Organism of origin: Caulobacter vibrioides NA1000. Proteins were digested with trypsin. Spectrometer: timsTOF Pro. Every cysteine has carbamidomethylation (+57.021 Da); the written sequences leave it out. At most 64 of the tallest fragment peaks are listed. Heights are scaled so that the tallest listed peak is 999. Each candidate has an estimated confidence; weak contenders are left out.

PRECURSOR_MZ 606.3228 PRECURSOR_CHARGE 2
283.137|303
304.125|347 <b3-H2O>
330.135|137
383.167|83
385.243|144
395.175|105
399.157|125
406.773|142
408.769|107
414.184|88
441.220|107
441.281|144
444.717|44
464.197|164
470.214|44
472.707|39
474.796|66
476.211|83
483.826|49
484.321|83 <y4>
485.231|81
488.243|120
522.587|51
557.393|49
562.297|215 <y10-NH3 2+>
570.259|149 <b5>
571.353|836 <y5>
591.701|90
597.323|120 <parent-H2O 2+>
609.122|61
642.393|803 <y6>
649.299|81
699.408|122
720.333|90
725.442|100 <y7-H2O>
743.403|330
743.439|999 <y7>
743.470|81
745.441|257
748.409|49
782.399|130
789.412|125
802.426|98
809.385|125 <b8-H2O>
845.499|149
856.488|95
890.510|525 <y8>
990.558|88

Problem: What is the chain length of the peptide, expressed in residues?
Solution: 11 amino acid residues.

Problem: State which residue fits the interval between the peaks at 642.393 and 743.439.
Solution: Peak-to-peak difference 101.046; matches threonine (T), residue mass 101.048.

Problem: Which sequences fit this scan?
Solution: ASYFTASVLPR (99%)